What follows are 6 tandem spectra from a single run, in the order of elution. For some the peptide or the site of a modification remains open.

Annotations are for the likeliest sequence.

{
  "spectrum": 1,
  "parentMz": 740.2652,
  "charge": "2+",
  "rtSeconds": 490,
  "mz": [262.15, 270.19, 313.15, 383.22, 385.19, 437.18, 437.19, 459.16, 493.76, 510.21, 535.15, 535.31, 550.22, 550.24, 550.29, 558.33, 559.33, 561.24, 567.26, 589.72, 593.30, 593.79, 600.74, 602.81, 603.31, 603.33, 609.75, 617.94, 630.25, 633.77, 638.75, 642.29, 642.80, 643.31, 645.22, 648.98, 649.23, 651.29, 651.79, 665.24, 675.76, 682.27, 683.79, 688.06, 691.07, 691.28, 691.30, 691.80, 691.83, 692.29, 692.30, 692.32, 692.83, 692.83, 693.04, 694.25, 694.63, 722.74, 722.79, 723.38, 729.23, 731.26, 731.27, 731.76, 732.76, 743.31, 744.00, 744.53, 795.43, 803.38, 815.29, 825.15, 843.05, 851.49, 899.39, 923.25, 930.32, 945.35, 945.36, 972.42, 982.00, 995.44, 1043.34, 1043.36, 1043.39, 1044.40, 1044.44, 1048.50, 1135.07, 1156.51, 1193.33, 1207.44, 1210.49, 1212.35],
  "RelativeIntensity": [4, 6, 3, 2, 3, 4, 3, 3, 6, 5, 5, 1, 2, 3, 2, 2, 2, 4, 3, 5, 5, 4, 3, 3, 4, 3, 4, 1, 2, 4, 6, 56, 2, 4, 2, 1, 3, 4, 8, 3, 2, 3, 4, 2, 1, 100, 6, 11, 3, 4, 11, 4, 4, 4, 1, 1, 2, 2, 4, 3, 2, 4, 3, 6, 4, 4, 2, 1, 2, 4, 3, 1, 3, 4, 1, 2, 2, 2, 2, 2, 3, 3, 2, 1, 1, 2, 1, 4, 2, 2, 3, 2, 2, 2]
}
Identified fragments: 270.19 (b2); 383.22 (y3); 437.19 (b3); 550.22 (y4); 567.26 (y5-H3PO4); 665.24 (y5); 691.28 (prec-H3PO4^2+); 731.26 (prec-H2O^2+); 731.76 (prec-H2O^2+ M+1); 815.29 (b6); 930.32 (b7); 945.36 (y8-H3PO4); 1043.34 (y8); 1207.44 (b10-H3PO4)
Call: LRS(+79.97)PS(+79.97)NDS(+79.97)AHR
How sure: possible
Next best: -

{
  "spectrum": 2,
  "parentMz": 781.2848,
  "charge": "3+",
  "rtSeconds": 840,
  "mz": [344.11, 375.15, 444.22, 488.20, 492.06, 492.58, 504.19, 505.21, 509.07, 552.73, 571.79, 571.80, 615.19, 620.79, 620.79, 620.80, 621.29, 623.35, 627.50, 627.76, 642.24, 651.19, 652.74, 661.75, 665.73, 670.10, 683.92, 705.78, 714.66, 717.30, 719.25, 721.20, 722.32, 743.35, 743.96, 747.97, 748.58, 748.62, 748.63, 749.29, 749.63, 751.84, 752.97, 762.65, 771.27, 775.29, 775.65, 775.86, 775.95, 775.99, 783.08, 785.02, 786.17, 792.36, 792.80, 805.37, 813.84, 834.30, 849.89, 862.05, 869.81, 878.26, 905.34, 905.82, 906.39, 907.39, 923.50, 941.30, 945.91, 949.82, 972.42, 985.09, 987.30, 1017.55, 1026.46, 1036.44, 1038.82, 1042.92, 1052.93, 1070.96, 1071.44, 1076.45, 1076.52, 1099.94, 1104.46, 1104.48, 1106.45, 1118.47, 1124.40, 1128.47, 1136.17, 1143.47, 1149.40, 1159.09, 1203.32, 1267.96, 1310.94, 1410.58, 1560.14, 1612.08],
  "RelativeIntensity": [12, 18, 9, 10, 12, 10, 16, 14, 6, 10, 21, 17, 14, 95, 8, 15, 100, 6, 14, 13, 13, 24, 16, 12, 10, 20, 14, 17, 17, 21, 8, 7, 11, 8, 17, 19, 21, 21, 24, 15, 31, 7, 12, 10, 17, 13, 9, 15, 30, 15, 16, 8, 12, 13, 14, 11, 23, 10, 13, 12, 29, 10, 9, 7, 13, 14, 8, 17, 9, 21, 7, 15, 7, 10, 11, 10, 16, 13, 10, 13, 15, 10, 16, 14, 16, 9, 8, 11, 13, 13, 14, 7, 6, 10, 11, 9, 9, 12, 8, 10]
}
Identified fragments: 444.22 (y4); 504.19 (b9^2+); 652.74 (b12-H2O^2+); 661.75 (b12^2+); 705.78 (b14-H3PO4^2+); 719.25 (b13^2+); 748.62 (prec-H3PO4^3+); 775.29 (prec-H2O^3+); 834.30 (y7); 869.81 (b16^2+); 905.34 (y8); 941.30 (b17-NH3^2+); 949.82 (b17^2+); 1149.40 (y10); 1410.58 (b14-H3PO4)
Call: PKPDGEDTS(+79.97)GEEDADDC(+57.02)PGDR
How sure: unlikely
Next best: PKPDGEDT(+79.97)SGEEDADDC(+57.02)PGDR, unlikely
The peaks do not settle the modification site.

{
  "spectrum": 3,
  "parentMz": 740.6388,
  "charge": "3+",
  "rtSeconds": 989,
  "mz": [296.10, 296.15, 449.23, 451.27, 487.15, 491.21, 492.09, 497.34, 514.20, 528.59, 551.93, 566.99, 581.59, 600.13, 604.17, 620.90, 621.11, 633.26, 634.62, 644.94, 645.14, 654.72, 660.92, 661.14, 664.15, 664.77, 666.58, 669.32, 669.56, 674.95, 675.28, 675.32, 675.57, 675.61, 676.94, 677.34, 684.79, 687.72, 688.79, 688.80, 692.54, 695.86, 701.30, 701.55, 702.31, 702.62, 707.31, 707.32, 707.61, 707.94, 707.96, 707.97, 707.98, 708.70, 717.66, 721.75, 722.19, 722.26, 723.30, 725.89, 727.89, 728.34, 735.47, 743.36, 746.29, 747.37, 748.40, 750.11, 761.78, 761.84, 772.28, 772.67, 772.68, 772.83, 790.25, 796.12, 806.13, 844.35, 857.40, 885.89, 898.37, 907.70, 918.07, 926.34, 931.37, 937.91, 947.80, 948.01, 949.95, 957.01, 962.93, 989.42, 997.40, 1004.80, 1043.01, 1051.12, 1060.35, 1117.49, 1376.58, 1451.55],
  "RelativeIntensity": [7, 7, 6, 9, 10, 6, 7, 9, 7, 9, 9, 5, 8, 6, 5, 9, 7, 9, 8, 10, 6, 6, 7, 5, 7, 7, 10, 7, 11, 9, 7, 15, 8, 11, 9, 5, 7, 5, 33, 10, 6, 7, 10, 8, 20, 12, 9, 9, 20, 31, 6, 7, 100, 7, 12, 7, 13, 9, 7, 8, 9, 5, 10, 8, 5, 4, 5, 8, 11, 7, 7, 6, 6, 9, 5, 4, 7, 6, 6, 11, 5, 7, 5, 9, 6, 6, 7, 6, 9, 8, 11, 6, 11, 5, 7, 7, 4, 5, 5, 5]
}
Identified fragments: 296.10 (b2); 449.23 (y4); 451.27 (b5-H3PO4); 633.26 (b12-H3PO4^2+); 669.32 (y6); 677.34 (b6); 688.79 (y13^2+); 707.98 (prec-H3PO4^3+); 723.30 (y14-H3PO4^2+); 772.28 (y14^2+); 844.35 (b7); 857.40 (y8); 962.93 (y18^2+); 997.40 (y19-H3PO4^2+); 1376.58 (y13)
Call: KS(+79.97)PVGKS(+79.97)PPS(+79.97)TGSTYGSSQK
How sure: possible
Next best: KS(+79.97)PVGKS(+79.97)PPST(+79.97)GSTYGSSQK, unlikely
The peaks do not settle the modification site.

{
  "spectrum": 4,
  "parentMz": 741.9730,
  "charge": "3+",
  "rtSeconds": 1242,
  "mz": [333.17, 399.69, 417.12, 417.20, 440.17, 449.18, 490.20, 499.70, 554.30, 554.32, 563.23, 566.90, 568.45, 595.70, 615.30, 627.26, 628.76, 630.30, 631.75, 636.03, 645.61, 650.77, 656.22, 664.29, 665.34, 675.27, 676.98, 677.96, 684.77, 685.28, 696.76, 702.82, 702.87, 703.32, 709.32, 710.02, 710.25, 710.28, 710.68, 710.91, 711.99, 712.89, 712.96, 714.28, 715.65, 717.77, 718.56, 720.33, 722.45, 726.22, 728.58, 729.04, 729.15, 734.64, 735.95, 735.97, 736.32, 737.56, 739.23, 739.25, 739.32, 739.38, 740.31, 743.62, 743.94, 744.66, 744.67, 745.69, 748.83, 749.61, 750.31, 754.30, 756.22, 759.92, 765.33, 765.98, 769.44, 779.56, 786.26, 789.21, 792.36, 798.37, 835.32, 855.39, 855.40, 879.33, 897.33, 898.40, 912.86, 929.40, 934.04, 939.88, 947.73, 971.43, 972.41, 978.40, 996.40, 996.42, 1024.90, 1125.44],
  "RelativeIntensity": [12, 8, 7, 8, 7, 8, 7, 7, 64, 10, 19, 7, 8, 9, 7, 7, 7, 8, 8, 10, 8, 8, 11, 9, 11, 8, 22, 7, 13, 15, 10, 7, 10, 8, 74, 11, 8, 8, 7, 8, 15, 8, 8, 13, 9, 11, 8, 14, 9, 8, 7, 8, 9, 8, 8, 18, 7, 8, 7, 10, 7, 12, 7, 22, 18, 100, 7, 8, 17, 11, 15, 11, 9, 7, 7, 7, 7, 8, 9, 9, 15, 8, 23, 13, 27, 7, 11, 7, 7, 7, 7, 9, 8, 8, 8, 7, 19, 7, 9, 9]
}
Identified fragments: 333.17 (y6-H2O^2+); 399.69 (y7^2+); 417.20 (b3); 440.17 (b7-H2O^2+); 449.18 (b7^2+); 490.20 (b8-NH3^2+); 554.30 (y5); 563.23 (b9^2+); 627.26 (b10^2+); 665.34 (y6-H2O); 684.77 (b11^2+); 735.97 (prec-NH3^3+); 798.37 (y7); 835.32 (b14^2+); 855.40 (y8); 879.33 (b7-H2O); 897.33 (b7); 978.40 (b8-H2O); 996.40 (b8); 1024.90 (b18^2+); 1125.44 (b9)
Call: MREDYDSVEQDGDEPGPQR selected as M+1
How sure: probable
Next best: -
Bond coverage: 9 of 18

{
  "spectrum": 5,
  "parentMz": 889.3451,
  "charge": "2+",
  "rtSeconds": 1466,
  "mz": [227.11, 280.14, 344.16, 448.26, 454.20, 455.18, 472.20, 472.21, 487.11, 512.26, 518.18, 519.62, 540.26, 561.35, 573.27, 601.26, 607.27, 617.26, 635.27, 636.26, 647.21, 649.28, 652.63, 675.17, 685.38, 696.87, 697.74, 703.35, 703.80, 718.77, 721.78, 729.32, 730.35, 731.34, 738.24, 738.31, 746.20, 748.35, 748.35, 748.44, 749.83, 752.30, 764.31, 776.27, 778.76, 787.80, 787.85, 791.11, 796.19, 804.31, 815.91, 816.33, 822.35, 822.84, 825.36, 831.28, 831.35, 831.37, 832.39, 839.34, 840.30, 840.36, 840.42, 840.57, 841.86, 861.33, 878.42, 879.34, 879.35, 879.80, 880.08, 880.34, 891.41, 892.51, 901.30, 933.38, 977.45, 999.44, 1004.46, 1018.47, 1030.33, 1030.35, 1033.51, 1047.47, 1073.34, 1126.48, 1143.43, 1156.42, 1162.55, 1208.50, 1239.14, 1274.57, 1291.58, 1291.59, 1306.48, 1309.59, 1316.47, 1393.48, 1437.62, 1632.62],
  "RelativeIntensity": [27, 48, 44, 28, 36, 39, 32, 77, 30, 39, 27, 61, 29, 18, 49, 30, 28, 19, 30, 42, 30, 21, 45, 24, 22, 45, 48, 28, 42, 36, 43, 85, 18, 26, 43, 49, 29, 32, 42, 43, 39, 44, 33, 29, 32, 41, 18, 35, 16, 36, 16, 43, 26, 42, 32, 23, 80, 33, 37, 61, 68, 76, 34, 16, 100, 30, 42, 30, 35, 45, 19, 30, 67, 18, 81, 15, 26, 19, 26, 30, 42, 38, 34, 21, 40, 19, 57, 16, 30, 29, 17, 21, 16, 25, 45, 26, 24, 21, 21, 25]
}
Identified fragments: 454.20 (b4-H2O); 455.18 (b4-NH3); 472.20 (b4); 487.11 (y4); 518.18 (y5-H3PO4); 617.26 (b5-H2O); 635.27 (b5); 647.21 (y6-H3PO4); 730.35 (b6-H2O); 738.31 (b12-H3PO4^2+); 748.35 (b6); 840.36 (prec-H3PO4^2+); 880.34 (prec-H2O^2+); 901.30 (y7); 1030.33 (y8); 1033.51 (b8); 1143.43 (y9); 1162.55 (b9); 1208.50 (y10-H3PO4); 1274.57 (b10-NH3); 1291.58 (b10); 1306.48 (y10)
Call: ENVEYIEREES(+79.97)DGE
How sure: probable
Next best: EVNEYIEREES(+79.97)DGE, unlikely
Two adjacent residues could be the other way round.
Bond coverage: 7 of 13; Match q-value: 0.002

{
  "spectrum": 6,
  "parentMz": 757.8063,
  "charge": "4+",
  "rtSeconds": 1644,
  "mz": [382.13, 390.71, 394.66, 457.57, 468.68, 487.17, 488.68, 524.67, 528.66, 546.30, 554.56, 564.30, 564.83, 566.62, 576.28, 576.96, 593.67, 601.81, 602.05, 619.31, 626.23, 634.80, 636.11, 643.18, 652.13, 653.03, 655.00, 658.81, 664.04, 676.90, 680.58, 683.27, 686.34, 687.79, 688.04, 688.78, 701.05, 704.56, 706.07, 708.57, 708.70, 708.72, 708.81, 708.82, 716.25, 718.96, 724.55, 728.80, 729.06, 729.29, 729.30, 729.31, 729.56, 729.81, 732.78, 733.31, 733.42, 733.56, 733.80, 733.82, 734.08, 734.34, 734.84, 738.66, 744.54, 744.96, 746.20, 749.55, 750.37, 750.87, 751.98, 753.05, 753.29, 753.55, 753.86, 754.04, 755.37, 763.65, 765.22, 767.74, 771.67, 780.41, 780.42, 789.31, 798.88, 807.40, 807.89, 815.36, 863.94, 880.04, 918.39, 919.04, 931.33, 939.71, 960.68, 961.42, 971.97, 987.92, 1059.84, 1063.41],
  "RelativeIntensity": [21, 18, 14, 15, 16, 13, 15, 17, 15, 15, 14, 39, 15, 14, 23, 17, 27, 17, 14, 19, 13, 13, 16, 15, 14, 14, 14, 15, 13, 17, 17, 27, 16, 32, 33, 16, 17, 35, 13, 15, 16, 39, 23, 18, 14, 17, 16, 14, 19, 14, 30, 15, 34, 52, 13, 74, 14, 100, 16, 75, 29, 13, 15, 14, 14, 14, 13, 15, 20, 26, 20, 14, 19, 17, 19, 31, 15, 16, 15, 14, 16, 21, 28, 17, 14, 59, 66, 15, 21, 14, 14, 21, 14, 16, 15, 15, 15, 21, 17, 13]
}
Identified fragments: no ion series assigned
Call: none found

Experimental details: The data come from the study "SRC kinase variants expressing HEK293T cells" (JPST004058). The biological material was derived from Homo sapiens. Conditions of this sample: strain: HEK293T; material: cell lysate; extract: TiO2 phosphopeptide enrichment. The sample was digested using trypsin.